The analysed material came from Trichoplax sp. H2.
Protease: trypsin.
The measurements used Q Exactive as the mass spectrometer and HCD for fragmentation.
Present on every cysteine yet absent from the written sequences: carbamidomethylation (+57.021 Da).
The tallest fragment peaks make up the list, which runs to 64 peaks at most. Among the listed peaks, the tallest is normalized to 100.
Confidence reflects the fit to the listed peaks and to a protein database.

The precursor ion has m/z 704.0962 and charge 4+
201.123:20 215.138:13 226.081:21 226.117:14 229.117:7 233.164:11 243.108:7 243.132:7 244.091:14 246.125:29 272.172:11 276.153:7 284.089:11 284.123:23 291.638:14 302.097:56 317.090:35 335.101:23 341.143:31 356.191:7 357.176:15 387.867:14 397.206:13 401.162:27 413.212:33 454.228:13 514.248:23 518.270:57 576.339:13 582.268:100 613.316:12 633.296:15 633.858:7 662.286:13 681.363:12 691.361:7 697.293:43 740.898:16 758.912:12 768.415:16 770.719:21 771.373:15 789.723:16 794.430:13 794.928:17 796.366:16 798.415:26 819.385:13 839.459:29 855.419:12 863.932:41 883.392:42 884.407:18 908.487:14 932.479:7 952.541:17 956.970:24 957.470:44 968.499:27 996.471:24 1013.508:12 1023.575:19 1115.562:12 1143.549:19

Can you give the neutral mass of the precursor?
Neutral mass = 4 × (m/z − 1.00728) = 2812.356 Da.

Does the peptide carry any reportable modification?
No modifications to list.

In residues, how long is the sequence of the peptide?
25 residues in total.

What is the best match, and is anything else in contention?
SSCIGPGELWMDVDDKAIAELIHEK (confidence 90%)

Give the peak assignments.
y2+ at 276.15, y3+ at 413.21, y6+ at 768.42, y7+ at 839.46, y8+ at 952.54, y9+ at 1023.58, y10++ at 576.34, y11++ at 633.86, y12++ at 691.36, y13++ at 740.90, y14++ at 798.42, y15++ at 863.93, y16++ at 956.97, y17++ at 1013.51, b3+ at 335.10, y15-NH3++ at 855.42, b3-H2O+ at 317.09, b9-H2O+ at 883.39, PGE internal at 284.12, GPGE internal at 341.14, PGEL internal at 397.21, y16++ M+1 at 957.47

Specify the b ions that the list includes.
b3.